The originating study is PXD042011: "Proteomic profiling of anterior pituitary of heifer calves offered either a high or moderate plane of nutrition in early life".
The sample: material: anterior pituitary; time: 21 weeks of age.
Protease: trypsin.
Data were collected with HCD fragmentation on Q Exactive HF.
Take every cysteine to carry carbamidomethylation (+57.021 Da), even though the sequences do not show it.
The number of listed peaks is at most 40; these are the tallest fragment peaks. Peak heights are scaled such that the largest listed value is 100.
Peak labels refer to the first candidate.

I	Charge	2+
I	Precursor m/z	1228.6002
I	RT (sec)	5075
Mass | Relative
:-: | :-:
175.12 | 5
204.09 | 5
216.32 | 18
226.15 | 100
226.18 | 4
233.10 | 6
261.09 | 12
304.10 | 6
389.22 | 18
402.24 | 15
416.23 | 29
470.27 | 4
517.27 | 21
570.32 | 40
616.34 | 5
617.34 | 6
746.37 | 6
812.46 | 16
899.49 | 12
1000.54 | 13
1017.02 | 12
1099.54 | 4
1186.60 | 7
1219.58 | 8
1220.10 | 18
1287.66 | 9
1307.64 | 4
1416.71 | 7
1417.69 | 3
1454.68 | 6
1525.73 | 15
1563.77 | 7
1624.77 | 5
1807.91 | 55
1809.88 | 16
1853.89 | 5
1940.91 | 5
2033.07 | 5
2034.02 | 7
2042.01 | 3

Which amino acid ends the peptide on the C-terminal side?
Arginine, written R.

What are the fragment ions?
175.12 is y1 | 416.23 is y4 | 517.27 is y5 | 616.34 is y6 | 812.46 is y8 | 899.49 is y9 | 1000.54 is y10 | 1186.60 is y11 | 1287.66 is y12 | 1416.71 is y13 | 1563.77 is y14 | 1807.91 is y16 | 2033.07 is y18 | 1017.02 is y18²⁺ | 261.09 is b2 | 233.10 is a2 | 1219.58 is parent-H2O²⁺ | 1220.10 is parent-NH3²⁺ | 226.15 is PK internal | 389.22 is YPK internal | 470.27 is PKPF internal | 617.34 is PKPFF internal

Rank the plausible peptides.
EMYPKPFFETWTSPVVTPGSR (firm, 99%)

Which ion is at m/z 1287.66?
Peak m/z 1287.66 -> y12: the last 12 residues (TWTSPVVTPGSR), charge 1+.